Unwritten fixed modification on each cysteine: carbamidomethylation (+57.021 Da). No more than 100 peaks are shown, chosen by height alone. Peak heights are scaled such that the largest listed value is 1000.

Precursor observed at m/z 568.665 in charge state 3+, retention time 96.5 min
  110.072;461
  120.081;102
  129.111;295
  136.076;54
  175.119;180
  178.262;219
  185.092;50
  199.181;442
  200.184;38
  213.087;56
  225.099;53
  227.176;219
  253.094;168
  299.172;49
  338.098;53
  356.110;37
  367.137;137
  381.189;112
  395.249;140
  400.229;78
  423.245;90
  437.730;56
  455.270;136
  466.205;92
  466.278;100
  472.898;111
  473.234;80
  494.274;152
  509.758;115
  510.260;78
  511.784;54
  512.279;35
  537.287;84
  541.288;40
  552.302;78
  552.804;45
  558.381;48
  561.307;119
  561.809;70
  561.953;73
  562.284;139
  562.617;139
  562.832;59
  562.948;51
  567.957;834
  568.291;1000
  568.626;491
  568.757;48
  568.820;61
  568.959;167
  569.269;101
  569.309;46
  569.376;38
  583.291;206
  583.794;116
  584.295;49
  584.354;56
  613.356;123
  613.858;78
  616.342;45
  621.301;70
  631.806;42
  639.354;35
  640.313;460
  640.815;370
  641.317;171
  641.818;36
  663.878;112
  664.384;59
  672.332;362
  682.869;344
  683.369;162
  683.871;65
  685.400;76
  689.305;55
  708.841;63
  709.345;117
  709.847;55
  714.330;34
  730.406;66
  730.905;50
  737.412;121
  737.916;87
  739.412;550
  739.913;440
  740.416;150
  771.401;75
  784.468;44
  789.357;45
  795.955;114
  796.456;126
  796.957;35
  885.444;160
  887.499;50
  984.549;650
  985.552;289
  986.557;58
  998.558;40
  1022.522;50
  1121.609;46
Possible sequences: {"LLISGVHPTTTPAQIR": "99%"}
Molecular formula: C76H130N22O22 | Calculated mass: 1702.9730 Da | Explained intensity: 36% | Cleavages seen: 10 of 15 | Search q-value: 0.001 | Measured neutral mass: 1702.973 Da | Residues whose order the peaks leave open: G5-V6, P12-I15
Fragment matches:
  175.119 y1 +R
  584.354 y5
  685.400 y6 +T
  887.499 y8 +TT
  984.549 y9 +P
  1121.609 y10 +H
  561.307 y10 2+
  639.354 y12 2+ +GV
  682.869 y13 2+ +S
  739.412 y14 2+ +I
  795.955 y15 2+ +L
  227.176 b2 +LL
  552.302 y10-H2O 2+
  730.406 y14-H2O 2+
  199.181 a2
  381.189 int SGVH
  110.072 immonium H
  200.184 a2 isotope
  552.804 y10-H2O 2+ isotope
  561.809 y10 2+ isotope
  683.369 y13 2+ isotope
  683.871 y13 2+ 2nd isotope
  730.905 y14-H2O 2+ isotope
  739.913 y14 2+ isotope
  740.416 y14 2+ 2nd isotope
  796.456 y15 2+ isotope
  796.957 y15 2+ 2nd isotope
  985.552 y9 isotope
  986.557 y9 2nd isotope

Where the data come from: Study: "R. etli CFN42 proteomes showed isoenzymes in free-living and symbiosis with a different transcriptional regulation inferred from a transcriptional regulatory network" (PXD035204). Sample source (organism): Rhizobium etli CFN 42. Conditions of this sample: strain: CFN42; material: free-living cells; setting: free-living culture; time: 6 h growth; medium: minimal medium with ammonium chloride and succinate. Digested with trypsin. Fragmentation was carried out by HCD, with LTQ as the instrument.